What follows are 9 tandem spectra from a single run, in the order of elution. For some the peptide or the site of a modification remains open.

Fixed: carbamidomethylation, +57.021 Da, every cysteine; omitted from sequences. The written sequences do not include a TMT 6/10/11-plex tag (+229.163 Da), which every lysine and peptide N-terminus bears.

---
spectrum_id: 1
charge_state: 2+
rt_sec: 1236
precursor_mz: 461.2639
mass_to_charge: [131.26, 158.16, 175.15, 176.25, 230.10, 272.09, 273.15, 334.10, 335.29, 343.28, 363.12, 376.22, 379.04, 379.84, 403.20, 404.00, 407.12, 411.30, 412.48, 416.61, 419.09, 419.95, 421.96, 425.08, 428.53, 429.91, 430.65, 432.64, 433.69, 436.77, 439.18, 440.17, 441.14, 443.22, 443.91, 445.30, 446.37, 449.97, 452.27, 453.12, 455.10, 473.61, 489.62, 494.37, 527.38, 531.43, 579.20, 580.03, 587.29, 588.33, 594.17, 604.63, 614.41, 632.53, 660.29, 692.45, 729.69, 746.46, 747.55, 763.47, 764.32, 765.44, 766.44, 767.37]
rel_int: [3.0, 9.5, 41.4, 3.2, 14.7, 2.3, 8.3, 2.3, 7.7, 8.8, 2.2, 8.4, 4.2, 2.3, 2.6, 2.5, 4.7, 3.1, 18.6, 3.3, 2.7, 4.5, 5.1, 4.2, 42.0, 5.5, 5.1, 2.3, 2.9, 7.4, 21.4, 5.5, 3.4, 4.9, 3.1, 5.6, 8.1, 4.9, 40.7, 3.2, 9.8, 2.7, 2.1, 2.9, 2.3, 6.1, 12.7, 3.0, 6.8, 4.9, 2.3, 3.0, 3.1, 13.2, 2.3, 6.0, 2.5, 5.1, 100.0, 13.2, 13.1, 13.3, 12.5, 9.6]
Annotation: no assignments
Proposed sequence: unknown

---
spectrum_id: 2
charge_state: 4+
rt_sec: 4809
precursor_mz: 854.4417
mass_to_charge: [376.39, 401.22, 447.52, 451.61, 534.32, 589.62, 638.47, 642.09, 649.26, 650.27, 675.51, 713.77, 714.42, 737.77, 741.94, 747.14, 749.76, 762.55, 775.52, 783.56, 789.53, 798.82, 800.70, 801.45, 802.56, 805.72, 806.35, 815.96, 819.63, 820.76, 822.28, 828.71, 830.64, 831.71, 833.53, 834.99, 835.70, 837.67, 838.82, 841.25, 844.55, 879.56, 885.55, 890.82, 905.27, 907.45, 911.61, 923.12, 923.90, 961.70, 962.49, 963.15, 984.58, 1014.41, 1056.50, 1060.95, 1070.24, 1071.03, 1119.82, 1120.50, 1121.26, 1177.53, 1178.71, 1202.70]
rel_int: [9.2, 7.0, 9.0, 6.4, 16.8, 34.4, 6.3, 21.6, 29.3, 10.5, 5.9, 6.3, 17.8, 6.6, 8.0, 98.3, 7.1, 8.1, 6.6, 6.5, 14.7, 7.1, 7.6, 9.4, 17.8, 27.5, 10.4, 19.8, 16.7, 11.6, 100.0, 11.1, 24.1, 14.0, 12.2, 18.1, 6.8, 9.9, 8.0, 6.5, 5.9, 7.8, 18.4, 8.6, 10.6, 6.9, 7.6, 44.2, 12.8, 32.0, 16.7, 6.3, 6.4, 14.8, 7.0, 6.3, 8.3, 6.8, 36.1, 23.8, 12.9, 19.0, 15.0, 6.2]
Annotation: 376.39: y1, 534.32: y3, 589.62: y10 2+, 649.26: y4, 650.27: y4 isotope, 747.14: y13 2+, 762.55: y5, 775.52: b16-H3PO4 3+, 819.63: y6, 923.12: b20 3+, 1060.95: b13-H2O 2+, 1070.24: b13 2+, 1119.82: b14 2+, 1177.53: y10, 1178.71: y10 isotope
Proposed sequence: GKSS[+79.9663]PKENPDDSEVPSSSGIDSAK 65%; or GKS[+79.9663]SPKENPDDSEVPSSSGIDSAK 20%; or GKSSPKENPDDS[+79.9663]EVPSSSGIDSAK 10%

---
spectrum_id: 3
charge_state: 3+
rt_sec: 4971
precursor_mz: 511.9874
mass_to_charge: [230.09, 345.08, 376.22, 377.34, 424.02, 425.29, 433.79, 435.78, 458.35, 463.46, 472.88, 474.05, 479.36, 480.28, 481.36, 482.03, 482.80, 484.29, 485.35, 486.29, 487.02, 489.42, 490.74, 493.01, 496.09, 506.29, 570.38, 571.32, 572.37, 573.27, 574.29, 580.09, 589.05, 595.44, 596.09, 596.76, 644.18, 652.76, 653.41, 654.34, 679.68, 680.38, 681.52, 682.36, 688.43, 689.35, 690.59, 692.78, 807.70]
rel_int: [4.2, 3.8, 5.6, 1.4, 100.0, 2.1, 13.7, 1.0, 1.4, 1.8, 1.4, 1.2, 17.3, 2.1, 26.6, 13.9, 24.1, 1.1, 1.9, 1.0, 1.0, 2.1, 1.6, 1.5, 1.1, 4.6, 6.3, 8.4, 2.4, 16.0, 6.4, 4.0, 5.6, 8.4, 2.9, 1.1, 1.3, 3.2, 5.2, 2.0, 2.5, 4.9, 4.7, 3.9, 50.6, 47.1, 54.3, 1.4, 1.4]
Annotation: 345.08: b1, 376.22: y1, 377.34: y1 isotope, 424.02: y3 2+, 481.36: y4 2+, 571.32: b6-NH3 2+ or b6-H2O 2+, 573.27: b3, 574.29: b3 isotope, 580.09: b6 2+, 595.44: y6 2+, 688.43: b4
Proposed sequence: DLDDLKK 80%

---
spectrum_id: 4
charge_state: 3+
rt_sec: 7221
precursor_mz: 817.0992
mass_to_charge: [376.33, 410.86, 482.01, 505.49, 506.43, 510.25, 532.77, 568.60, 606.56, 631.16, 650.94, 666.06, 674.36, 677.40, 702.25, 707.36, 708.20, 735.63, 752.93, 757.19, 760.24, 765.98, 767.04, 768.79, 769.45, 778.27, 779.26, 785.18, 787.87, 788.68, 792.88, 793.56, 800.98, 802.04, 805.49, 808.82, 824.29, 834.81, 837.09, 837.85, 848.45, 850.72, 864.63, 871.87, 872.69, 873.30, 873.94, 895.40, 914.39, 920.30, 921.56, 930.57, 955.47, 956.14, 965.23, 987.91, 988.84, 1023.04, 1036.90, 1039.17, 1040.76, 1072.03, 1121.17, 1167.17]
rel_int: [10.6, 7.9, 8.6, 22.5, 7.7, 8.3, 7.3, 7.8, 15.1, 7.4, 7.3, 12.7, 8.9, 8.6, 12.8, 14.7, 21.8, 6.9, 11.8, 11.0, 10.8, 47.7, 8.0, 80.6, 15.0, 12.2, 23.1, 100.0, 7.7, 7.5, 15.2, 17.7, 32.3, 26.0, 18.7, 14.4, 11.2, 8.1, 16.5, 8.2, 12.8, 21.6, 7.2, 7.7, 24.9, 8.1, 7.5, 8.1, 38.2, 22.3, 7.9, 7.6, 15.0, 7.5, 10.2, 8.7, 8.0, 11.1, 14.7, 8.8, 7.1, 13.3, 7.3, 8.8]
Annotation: no assignments
Proposed sequence: no reliable match

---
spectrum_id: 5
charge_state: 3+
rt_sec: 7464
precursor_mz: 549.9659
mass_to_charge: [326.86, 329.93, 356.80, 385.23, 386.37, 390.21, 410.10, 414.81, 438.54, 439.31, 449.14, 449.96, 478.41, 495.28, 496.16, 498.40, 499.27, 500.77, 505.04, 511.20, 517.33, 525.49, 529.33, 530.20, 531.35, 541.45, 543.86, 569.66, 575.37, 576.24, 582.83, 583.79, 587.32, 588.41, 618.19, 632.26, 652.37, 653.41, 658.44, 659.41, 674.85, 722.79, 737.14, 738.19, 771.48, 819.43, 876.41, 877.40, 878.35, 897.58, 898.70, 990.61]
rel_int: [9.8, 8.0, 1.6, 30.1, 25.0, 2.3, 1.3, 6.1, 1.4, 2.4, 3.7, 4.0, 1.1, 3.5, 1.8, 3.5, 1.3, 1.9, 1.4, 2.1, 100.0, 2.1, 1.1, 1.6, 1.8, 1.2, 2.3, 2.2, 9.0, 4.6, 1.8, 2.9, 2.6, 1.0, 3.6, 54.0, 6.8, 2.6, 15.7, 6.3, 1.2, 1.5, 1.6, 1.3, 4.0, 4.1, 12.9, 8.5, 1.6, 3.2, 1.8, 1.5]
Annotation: no assignments
Proposed sequence: unassigned

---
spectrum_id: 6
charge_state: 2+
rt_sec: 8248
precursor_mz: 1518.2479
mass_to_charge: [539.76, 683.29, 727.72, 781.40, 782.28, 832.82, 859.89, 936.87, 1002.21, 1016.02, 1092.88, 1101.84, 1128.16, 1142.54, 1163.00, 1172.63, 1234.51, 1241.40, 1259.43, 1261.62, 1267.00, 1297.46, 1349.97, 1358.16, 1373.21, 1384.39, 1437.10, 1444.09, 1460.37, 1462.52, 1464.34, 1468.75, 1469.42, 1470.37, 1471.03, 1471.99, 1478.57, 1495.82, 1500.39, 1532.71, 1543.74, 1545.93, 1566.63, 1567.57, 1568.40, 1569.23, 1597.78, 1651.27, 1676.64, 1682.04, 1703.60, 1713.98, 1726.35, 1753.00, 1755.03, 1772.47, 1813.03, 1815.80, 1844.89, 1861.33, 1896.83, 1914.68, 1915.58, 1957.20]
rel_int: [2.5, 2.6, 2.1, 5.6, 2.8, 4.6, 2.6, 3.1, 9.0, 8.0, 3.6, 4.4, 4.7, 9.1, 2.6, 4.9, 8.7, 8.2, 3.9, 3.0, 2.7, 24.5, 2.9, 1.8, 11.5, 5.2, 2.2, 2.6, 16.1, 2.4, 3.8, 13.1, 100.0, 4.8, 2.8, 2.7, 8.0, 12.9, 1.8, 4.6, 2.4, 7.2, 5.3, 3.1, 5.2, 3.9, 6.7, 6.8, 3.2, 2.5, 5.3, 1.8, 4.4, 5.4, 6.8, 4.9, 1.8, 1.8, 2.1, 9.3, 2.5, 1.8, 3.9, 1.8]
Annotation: no assignments
Proposed sequence: unknown

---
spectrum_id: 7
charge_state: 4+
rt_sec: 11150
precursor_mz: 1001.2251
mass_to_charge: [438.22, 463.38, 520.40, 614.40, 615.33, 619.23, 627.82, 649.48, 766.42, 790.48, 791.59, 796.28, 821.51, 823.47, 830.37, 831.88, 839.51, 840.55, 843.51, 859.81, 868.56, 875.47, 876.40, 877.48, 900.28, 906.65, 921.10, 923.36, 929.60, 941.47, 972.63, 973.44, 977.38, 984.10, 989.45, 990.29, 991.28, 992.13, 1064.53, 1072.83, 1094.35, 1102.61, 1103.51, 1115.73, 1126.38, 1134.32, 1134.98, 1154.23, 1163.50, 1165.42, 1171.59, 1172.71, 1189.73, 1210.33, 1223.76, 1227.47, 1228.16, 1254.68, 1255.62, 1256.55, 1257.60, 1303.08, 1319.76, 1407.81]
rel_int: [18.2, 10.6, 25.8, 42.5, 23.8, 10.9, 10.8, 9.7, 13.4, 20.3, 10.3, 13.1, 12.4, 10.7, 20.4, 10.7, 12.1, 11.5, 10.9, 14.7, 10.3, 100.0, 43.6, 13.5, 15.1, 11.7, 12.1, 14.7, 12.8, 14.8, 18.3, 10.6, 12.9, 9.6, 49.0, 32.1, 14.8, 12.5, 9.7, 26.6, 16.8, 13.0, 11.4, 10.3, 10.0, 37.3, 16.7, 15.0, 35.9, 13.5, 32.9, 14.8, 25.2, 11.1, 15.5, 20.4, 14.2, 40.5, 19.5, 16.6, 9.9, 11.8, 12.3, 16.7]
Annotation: 438.22: y6 2+, 463.38: y2, 520.40: y3, 614.40: b4, 649.48: y4, 875.47: y6, 876.40: y6 isotope, 941.47: b7, 989.45: y7, 990.29: y7 isotope, 1072.83: y18 2+, 1102.61: y8, 1103.51: y8 isotope, 1134.32: b18-H2O 2+, 1163.50: y19 2+, 1171.59: b9, 1172.71: b9 isotope, 1189.73: y9, 1254.68: b10-H3PO4, 1255.62: b10-H3PO4 isotope
Proposed sequence: AELAPETTET[+79.9663]PVET[+79.9663]PETVQATDLSLNPEEGSK 45%; or AELAPETT[+79.9663]ETPVET[+79.9663]PETVQATDLSLNPEEGSK 15%; or AELAPETTET[+79.9663]PVETPET[+79.9663]VQATDLSLNPEEGSK 10%; or AELAPETTET[+79.9663]PVETPETVQAT[+79.9663]DLSLNPEEGSK 5%

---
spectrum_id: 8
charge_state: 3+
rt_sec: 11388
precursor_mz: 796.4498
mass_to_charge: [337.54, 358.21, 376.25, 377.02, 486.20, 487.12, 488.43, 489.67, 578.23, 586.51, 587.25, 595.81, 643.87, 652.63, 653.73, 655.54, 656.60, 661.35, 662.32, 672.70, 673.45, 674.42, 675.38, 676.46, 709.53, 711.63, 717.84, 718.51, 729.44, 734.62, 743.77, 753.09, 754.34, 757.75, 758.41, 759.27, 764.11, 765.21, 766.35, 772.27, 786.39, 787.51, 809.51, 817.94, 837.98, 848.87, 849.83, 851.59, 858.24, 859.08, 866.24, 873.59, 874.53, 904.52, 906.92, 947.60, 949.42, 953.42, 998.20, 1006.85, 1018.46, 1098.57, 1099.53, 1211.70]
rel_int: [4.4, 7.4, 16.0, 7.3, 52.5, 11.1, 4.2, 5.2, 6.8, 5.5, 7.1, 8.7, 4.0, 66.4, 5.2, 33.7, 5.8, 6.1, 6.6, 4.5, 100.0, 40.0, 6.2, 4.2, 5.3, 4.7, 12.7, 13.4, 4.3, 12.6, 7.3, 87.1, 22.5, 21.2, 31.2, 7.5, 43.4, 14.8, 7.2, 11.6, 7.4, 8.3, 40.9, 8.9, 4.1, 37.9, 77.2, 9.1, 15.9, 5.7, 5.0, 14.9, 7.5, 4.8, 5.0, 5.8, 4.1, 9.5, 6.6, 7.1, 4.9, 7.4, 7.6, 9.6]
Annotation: 376.25: y1, 486.20: b2, 487.12: b2 isotope, 595.81: b10-H3PO4 2+, 652.63: b11-H3PO4 2+, 662.32: b4-H2O, 673.45: y4, 674.42: y4 isotope, 757.75: b12 2+, 764.11: prec-H3PO4 3+, 786.39: y5, 848.87: b14-H2O 2+, 858.24: b14 2+, 873.59: y6, 874.53: y6 isotope, 947.60: b7
Proposed sequence: QQPPLGPSSS[+79.9663]LLSLPSLK 35%; or QQPPLGPSS[+79.9663]SLLSLPSLK 35%; or QQPPLGPS[+79.9663]SSLLSLPSLK 25%

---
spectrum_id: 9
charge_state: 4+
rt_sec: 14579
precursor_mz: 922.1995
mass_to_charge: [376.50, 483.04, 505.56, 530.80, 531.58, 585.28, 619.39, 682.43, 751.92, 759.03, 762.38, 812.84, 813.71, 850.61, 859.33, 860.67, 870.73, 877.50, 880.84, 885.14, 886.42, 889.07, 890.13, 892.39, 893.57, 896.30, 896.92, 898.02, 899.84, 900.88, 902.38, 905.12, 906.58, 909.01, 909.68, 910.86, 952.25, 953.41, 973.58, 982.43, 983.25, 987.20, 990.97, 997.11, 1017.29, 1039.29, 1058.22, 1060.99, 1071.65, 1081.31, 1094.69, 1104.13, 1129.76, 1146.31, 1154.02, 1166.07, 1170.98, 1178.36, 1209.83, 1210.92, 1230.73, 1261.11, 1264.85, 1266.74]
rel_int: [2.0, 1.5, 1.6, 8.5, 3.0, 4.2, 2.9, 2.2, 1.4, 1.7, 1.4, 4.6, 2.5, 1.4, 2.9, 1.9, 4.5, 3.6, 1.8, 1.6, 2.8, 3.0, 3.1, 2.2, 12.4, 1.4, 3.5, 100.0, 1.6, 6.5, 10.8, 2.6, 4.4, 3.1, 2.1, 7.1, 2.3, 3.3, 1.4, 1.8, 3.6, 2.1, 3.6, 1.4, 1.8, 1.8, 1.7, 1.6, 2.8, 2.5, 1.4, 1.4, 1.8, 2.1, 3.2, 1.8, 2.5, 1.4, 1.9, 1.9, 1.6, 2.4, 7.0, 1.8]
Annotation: no assignments
Proposed sequence: none found

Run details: Organism of origin: Mus musculus. The study asks how striatal RasGRP1 contributes to L-DOPA-induced dyskinesia in a 6-hydroxydopamine lesioned mouse model of Parkinson disease. Striatum from wild type and RasGRP1 knockout mice treated with L-DOPA was analysed by TMT-labelled phosphoproteomics, with both genotypes multiplexed in each plex. Sample conditions: material: striatum; treatment: L-DOPA; extract: phosphopeptide enrichment (Fe-NTA). The digestion used trypsin. Measured on Orbitrap Fusion (CID). Fragment m/z values are accurate only to about 0.5.